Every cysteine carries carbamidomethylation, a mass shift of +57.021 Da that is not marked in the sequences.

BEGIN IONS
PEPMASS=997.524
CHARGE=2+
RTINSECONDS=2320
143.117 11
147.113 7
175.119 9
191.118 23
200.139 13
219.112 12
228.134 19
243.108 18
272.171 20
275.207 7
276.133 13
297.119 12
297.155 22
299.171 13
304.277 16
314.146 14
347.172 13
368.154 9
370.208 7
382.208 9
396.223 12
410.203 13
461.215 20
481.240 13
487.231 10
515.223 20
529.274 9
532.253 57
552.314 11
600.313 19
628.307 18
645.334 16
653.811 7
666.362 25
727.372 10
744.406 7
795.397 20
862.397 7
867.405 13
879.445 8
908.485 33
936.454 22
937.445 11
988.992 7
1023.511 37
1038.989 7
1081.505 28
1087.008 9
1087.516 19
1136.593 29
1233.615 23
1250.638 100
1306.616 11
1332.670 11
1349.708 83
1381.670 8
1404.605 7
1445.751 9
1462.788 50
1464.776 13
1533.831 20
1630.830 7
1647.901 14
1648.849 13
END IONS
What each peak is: 147.113 y1 | 191.118 a2 | 200.139 internal NL-CO | 219.112 b2 | 228.134 internal NL | 243.108 internal QN | 275.207 y2 | 276.133 internal FQ | 299.171 internal NAL | 314.146 internal QNA | 347.172 b3 | 461.215 b4 | 515.223 b5-NH3 | 532.253 b5 | 552.314 y4 | 628.307 b6-NH3 | 645.334 b6 | 666.362 y5 | 727.372 b7-NH3 | 744.406 b7 | 795.397 y6 | 908.485 y7 | 1023.511 y8 | 1136.593 y9 | 1233.615 y10-NH3 | 1250.638 y10 | 1332.670 y11-NH3 | 1349.708 y11 | 1445.751 y12-NH3 | 1462.788 y12 | 1533.831 y13 | 1630.830 y14-NH3
Peptide: AFQNALVNLDIENNYKK
Match probability: 99%
Other candidates: none close
Cleavages seen: 14 of 16; From protein: Alpha-1,4 glucan phosphorylase (TGGT1_310670, S7UT34); Order not fixed by the main ion series: A1-F2, N14-Y15

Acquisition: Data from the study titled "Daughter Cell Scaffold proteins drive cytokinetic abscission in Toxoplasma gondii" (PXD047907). Origin (species): Toxoplasma gondii GT1. Sample details: material: tachyzoites. Proteolysis: trypsin. Instrument | Q Exactive.